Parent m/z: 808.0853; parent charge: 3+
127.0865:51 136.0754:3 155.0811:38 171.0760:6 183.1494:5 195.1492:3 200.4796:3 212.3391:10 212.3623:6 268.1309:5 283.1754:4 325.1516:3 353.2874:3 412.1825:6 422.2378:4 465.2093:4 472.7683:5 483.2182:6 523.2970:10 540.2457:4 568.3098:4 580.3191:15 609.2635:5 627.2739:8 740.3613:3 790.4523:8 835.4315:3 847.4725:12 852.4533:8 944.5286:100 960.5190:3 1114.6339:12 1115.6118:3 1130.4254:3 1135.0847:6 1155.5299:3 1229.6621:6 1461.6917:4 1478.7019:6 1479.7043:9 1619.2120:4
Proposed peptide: GPP[Oxidation]GSAGSPGKDGLNGLPGPIGPPGPR (medium)
Annotated peaks:
* 523.2970 = y5
* 580.3191 = y6
* 790.4523 = y8
* 847.4725 = y9
* 944.5286 = y10
* 472.7683 = y10++
* 1114.6339 = y12
* 155.0811 = b2
* 268.1309 = b3
* 325.1516 = b4
* 412.1825 = b5
* 483.2182 = b6
* 540.2457 = b7
* 627.2739 = b8
* 1478.7019 = b17
* 465.2093 = b6-H2O
* 609.2635 = b8-H2O
* 1461.6917 = b17-NH3
* 127.0865 = a2
* 171.0760 = internal P[Oxidation]G
* 283.1754 = internal PGK
* 422.2378 = internal PGPIG
* 568.3098 = internal PGKDGL
* 1479.7043 = b17 M+1

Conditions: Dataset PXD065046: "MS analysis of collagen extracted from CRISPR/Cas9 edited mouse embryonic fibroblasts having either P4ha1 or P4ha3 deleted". The sample was prepared from Mus musculus. Recorded for this sample: material: purified collagen from cell culture medium. Proteins were digested with trypsin. Acquisition: HCD on Q Exactive HF.